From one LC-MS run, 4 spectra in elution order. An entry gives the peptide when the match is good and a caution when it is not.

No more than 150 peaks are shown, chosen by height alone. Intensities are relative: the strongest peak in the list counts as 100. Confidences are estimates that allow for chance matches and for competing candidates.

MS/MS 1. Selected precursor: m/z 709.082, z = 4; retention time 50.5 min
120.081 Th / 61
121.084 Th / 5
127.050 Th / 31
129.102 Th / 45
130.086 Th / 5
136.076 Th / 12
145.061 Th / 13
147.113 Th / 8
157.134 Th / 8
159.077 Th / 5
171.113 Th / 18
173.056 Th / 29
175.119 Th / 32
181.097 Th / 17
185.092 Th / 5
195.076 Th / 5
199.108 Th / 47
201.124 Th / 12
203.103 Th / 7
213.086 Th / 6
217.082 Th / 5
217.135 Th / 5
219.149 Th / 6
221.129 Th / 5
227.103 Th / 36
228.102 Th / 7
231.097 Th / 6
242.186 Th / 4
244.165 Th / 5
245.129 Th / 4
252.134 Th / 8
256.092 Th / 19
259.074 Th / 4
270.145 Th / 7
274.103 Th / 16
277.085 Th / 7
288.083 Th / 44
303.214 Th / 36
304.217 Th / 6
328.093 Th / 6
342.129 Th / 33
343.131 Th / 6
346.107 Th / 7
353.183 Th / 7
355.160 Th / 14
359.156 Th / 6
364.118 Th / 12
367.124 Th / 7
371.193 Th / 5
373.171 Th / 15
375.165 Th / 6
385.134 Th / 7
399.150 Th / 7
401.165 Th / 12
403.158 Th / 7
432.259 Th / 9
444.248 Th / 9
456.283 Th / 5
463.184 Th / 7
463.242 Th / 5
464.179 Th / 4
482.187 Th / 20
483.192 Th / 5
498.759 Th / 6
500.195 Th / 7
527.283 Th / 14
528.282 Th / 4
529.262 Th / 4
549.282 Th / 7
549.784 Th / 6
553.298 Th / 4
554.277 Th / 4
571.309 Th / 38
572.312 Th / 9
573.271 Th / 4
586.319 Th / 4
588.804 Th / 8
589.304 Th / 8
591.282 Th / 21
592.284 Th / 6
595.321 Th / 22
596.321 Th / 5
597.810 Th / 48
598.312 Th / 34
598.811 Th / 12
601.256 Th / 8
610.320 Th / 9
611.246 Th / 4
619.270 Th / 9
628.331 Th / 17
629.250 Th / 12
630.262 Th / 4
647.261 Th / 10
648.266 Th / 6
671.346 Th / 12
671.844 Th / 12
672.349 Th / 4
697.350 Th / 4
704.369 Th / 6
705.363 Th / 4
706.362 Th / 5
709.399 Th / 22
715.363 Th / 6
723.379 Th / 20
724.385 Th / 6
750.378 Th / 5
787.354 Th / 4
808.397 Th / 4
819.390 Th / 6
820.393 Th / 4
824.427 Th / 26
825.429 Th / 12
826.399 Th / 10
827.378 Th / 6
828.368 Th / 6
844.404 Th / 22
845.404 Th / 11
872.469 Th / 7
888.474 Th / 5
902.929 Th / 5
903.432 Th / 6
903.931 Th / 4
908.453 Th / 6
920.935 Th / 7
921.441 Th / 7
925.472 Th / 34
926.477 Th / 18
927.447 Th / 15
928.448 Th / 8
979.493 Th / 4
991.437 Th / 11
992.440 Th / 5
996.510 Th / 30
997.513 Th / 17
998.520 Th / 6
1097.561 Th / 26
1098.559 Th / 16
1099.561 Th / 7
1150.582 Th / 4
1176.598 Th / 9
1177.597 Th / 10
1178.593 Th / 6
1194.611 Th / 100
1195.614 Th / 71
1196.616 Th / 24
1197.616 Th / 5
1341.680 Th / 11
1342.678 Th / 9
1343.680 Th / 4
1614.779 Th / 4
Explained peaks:
y10: 1194.611
y10 M+1: 1195.614
imm(F): 120.081
y10++: 597.810
internal PT: 199.108
b3: 288.083
y2: 303.214
internal PE: 227.103
y10++ M+1: 598.312
y7: 925.472
internal PED: 342.129
y1: 175.119
y8: 996.510
b2: 173.056
y6: 824.427
y9: 1097.561
y10 M+2: 1196.616
y4: 595.321
b8: 844.404
y5: 723.379
internal DGT-H2O: 256.092
y7 M+1: 926.477
internal PT-CO: 171.113
b6: 628.331
y8 M+1: 997.513
internal PT-H2O: 181.097
y9 M+1: 1098.559
internal DGT: 274.103
b9-CH4SO: 927.447
a4: 373.171
a2: 145.061
y6 M+1: 825.429
internal SEM[+15.9949]: 364.118
y11++ M+1: 671.844
y11++: 671.346
y10++ M+2: 598.811
b4: 401.165
imm(Y): 136.076
y11: 1341.680
b8 M+1: 845.404
b9: 991.437
y10-H2O M+1: 1177.597
b8-H2O: 826.399
internal KVSE: 444.248
y3: 432.259
b6-H2O: 610.320
y10-H2O: 1176.598
y11 M+1: 1342.678
internal PTA-H2O: 252.134
b9-CH4SO M+1: 928.448
y10-H2O++ M+1: 589.304
y10-H2O++: 588.804
internal PTA: 270.145
y16++ M+1: 921.441
internal EM[+15.9949]: 277.085
y16++: 920.935
internal PEDG: 399.150
internal SEM[+15.9949]-H2O: 346.107
internal TT: 203.103
internal VSEM[+15.9949]: 463.184
y9++: 549.282
y9 M+2: 1099.561
y5 M+1: 724.385
y8 M+2: 998.520
b7: 715.363
y7-NH3: 908.453
y10-H2O M+2: 1178.593
y8++: 498.759
b8-NH3: 827.378
y9++ M+1: 549.784
y2 M+1: 304.217
internal PED M+1: 343.131
y10 M+3: 1197.616
internal PTAT: 371.193
internal DIKV: 456.283
y4 M+1: 596.321
y7++: 463.242
b9 M+1: 992.440
internal TT-H2O: 185.092
y5-H2O M+1: 706.362
internal GT: 159.077
internal FP-CO: 217.135
internal SE: 217.082
y13++: 750.378
imm(F) M+1: 121.084
y11++ M+2: 672.349
b7-H2O: 697.350
internal IK: 242.186
y8-NH3: 979.493
internal EM[+15.9949]-H2O: 259.074
y14: 1614.779
internal FP: 245.129
y5-H2O: 705.363
y11 M+2: 1343.680
b5: 529.262
Suggested sequence: GDDIKVSEM[+15.9949]PEDGTFPTATTQYEKR picked at isotope +2
P(correct): 99%
Calculated monoisotopic mass: 2830.2967 Da
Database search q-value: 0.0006
Protein match: Pyruvate ferredoxin/flavodoxin oxidoreductase family protein (TDE_0665, Q73PY0)
Precursor neutral mass: 2832.299 Da (M+2 peak)

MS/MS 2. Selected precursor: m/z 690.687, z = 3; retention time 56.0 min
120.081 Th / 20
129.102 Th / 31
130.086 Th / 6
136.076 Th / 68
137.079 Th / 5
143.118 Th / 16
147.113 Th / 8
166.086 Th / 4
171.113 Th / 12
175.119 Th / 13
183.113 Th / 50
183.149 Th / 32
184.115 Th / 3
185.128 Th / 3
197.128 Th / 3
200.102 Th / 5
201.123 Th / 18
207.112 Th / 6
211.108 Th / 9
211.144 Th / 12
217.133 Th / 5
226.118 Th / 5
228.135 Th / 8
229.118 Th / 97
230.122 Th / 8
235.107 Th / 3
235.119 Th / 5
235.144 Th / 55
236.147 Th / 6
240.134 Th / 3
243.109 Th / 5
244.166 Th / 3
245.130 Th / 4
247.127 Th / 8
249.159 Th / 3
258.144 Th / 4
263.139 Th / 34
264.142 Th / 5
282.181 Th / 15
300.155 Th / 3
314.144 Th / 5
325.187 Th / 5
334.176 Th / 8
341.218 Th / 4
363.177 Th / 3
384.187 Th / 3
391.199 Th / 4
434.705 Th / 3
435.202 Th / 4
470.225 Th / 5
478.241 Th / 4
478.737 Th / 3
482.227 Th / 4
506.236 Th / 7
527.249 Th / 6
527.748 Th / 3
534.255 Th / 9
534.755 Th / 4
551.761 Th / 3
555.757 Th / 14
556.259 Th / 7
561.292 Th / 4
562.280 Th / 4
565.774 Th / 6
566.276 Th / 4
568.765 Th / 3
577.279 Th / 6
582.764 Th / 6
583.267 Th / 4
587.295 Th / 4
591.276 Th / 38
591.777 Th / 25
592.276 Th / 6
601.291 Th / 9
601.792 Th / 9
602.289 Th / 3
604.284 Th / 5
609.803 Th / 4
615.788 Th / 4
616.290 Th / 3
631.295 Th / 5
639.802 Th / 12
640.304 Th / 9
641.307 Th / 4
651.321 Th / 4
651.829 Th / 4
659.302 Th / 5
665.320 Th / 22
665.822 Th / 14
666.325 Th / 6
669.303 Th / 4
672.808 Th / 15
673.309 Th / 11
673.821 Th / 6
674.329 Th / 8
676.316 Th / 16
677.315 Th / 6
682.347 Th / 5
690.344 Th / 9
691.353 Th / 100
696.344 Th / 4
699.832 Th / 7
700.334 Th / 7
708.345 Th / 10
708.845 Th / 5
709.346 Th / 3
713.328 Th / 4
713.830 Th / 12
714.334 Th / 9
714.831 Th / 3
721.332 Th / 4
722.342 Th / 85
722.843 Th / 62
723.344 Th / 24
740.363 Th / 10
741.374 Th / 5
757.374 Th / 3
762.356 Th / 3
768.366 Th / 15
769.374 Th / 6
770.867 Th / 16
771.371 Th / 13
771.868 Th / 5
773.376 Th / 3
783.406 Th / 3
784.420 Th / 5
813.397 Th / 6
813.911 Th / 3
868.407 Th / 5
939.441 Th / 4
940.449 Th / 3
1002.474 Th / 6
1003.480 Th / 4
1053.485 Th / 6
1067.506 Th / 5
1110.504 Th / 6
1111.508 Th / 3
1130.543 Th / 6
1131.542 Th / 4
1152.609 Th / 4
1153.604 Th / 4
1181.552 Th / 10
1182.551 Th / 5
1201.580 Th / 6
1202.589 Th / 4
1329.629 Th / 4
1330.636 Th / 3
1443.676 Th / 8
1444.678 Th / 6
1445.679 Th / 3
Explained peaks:
y2-H2O: 229.118
b13++: 722.342
imm(Y): 136.076
b13++ M+1: 722.843
a2: 235.144
b2: 263.139
internal PI-CO: 183.149
b13++ M+2: 723.344
b12++: 665.320
internal AV-CO: 143.118
internal PHQAQN: 676.316
b14++: 770.867
b7: 768.366
internal PIA: 282.181
b12++ M+1: 665.822
b14++ M+1: 771.371
internal AV: 171.113
internal PI: 211.144
b13-NH3++: 713.830
b13-NH3++ M+1: 714.334
b11++: 601.291
b11++ M+1: 601.792
b13: 1443.676
y2-H2O M+1: 230.122
b3: 334.176
y2: 247.127
b9: 1002.474
b13 M+1: 1444.678
a2 M+1: 236.147
b7 M+1: 769.374
b10: 1130.543
internal YA-CO: 207.112
b12++ M+2: 666.325
b11: 1201.580
internal PHQAQN M+1: 677.315
b10++: 565.774
b2 M+1: 264.142
internal QN: 243.109
imm(Y) M+1: 137.079
internal HP: 235.119
internal AGP: 226.118
internal NPI: 325.187
b14++ M+2: 771.868
internal AQN: 314.144
internal QA: 200.102
b10 M+1: 1131.542
b2-H2O: 245.130
b11 M+1: 1202.589
b12: 1329.629
internal GPE[+14.0157]H: 435.202
b13-H2O++: 713.328
b9 M+1: 1003.480
b4: 391.199
b10++ M+1: 566.276
internal YA: 235.107
b13-NH3++ M+2: 714.831
b12 M+1: 1330.636
b14-NH3++: 762.356
internal PHQ: 363.177
b11++ M+2: 602.289
b13 M+2: 1445.679
internal AVE: 300.155
internal IA: 185.128
Suggested sequence: VYAGPE[+14.0157]HPHQAQNPIAVEV
P(correct): 85%
Calculated monoisotopic mass: 2069.0330 Da
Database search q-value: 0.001
Protein match: Large ribosomal subunit protein uL13 (rplM, Q73PE7)
Precursor neutral mass: 2069.039 Da

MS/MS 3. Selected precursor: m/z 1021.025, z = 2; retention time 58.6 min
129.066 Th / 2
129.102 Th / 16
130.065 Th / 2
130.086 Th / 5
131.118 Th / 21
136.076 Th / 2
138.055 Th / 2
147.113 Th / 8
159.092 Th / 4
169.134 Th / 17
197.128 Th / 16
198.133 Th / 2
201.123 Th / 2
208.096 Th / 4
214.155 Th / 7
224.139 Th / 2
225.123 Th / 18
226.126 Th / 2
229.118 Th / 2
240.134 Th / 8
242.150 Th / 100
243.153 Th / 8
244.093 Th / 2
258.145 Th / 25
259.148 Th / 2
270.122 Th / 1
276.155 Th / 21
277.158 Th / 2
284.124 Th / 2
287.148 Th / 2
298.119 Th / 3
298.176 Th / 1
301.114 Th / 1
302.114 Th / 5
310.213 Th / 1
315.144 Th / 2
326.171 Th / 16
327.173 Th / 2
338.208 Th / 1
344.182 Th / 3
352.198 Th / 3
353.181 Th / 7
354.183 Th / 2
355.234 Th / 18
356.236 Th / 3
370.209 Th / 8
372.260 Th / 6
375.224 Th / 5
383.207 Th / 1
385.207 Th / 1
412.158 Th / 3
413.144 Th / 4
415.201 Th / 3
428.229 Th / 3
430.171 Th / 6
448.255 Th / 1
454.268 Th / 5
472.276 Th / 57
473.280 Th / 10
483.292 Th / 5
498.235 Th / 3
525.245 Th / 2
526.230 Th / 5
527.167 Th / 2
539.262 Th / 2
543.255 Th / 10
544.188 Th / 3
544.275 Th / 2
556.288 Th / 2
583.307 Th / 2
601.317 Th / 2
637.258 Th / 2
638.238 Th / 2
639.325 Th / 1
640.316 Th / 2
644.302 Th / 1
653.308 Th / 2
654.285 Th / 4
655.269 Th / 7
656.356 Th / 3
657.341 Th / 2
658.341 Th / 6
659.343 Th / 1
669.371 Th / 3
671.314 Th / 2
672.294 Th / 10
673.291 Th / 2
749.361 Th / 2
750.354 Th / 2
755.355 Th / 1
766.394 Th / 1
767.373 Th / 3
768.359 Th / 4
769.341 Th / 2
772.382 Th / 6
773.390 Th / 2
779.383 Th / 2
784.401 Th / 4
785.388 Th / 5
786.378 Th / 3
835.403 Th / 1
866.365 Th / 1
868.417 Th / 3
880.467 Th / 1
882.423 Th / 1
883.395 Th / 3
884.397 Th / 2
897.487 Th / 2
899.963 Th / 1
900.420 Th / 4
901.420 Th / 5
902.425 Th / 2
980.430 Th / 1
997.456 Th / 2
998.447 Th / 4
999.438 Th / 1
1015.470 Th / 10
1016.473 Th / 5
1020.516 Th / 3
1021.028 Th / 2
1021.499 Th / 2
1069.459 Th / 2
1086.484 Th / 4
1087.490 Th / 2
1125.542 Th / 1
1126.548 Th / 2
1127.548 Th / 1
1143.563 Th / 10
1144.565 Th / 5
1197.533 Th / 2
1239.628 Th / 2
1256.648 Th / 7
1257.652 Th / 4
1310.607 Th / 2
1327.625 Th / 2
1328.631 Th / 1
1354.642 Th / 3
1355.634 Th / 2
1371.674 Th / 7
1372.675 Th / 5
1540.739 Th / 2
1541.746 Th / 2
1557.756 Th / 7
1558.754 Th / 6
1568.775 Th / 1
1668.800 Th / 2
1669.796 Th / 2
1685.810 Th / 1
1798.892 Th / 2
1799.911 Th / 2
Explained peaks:
b2: 242.150
y4: 472.276
y2-H2O: 258.145
y2: 276.155
b2-NH3: 225.123
b3: 355.234
internal PV-CO: 169.134
internal PV: 197.128
y1-H2O: 129.102
internal EPV: 326.171
y4 M+1: 473.280
internal LQWD: 543.255
y9: 1015.470
y10: 1143.563
internal QLQ: 370.209
b2 M+1: 243.153
y1: 147.113
y11: 1256.648
y12: 1371.674
y13: 1557.756
a2: 214.155
y7: 772.382
internal QWD: 430.171
y6: 658.341
y13 M+1: 1558.754
y1-NH3: 130.086
y10 M+1: 1144.565
b4: 483.292
y12 M+1: 1372.675
internal WD: 302.114
y9 M+1: 1016.473
y3: 375.224
y4-H2O: 454.268
y8: 901.420
b6: 784.401
y11 M+1: 1257.652
imm(W): 159.092
y9-NH3: 998.447
b6-NH3: 767.373
precursor++: 1020.516
b3 M+1: 356.236
internal LQW: 428.229
b5: 669.371
y12-NH3: 1354.642
y2 M+1: 277.158
y13-NH3: 1540.739
y9-H2O: 997.456
y14-NH3: 1668.800
internal QW: 315.144
y5-H2O: 583.307
internal NE: 244.093
y7 M+1: 773.390
internal QLQW: 556.288
y2-H2O M+1: 259.148
y13-NH3 M+1: 1541.746
b7: 897.487
internal QW-CO: 287.148
y11-NH3: 1239.628
internal DI: 229.118
internal EPV M+1: 327.173
internal GEP: 284.124
internal DI-CO: 201.123
y13++: 779.383
internal PV M+1: 198.133
y14-NH3 M+1: 1669.796
y5: 601.317
y8 M+1: 902.425
y15: 1798.892
b2-NH3 M+1: 226.126
y15 M+1: 1799.911
b2-H2O: 224.139
internal ENG: 301.114
b13: 1568.775
b6-H2O: 766.394
y14: 1685.810
y7-NH3: 755.355
y6 M+1: 659.343
b3-NH3: 338.208
Suggested sequence: IQLQWDIKNENGEPVEK picked at isotope +1
P(correct): 99%
Calculated monoisotopic mass: 2039.0324 Da
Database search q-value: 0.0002
Protein match: DUF2271 domain-containing protein (TDE_0525, Q73QB8)
Precursor neutral mass: 2040.035 Da (M+1 peak)

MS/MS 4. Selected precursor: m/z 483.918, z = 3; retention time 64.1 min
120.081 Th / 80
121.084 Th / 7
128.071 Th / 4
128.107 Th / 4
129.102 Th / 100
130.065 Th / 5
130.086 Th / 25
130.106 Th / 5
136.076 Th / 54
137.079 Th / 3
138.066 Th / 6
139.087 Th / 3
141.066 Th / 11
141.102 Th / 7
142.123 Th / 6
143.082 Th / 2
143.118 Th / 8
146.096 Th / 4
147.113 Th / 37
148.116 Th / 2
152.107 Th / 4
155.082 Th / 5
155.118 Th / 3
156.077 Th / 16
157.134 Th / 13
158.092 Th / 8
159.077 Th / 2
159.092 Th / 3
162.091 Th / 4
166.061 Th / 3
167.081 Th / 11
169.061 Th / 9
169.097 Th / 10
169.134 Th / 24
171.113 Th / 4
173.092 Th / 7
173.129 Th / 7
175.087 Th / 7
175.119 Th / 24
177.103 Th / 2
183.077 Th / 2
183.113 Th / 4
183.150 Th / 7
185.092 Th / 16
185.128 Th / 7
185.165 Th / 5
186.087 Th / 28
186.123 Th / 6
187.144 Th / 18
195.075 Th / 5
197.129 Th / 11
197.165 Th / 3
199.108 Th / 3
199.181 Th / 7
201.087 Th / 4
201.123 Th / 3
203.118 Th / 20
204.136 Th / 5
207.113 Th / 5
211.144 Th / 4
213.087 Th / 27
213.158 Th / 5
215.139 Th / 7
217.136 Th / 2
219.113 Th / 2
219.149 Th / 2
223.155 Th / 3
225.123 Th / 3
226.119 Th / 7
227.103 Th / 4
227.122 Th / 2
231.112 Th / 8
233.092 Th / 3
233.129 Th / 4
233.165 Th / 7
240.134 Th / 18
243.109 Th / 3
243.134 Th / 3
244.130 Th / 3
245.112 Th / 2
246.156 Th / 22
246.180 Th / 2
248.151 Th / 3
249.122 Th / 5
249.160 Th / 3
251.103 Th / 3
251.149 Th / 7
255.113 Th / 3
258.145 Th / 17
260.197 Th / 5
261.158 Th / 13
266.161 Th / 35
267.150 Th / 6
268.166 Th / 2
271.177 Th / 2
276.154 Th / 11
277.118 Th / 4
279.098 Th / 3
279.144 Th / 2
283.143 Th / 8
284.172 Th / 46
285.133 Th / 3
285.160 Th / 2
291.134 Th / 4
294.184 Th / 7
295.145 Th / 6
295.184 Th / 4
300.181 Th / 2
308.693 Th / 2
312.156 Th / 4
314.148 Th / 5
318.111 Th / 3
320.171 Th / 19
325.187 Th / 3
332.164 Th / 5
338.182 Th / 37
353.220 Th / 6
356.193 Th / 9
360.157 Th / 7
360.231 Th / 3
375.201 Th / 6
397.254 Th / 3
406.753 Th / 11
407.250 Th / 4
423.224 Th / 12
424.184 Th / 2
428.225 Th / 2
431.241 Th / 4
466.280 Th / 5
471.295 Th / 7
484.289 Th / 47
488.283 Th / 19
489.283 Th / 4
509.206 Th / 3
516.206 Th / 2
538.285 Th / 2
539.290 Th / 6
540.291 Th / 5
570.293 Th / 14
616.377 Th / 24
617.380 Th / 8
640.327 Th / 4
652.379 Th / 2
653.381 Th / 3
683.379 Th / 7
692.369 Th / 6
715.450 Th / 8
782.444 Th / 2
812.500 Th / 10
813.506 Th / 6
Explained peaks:
imm(F): 120.081
imm(Y): 136.076
b2: 213.087
y5: 616.377
y1: 175.119
y2: 246.156
y4: 488.283
a2: 185.092
y7++: 406.753
y7: 812.500
y5 M+1: 617.380
y1-NH3: 158.092
y6: 715.450
b3: 360.157
imm(F) M+1: 121.084
y3: 375.201
y7 M+1: 813.506
a3: 332.164
b2-H2O: 195.075
internal DPV: 312.156
a1: 128.071
y4 M+1: 489.283
imm(Y) M+1: 137.079
y5++: 308.693
y5-NH3++: 300.181
Suggested sequence: [+26.0157]-EGFYDPVKIEAR
P(correct): 80%
Precursor neutral mass: 1448.732 Da

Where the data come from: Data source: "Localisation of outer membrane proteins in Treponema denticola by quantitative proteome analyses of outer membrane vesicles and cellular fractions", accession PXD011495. This sample is of Treponema denticola ATCC 35405 origin. Sample details: strain: ATCC 35405. Protein cleavage by trypsin. Source instrument: Q Exactive.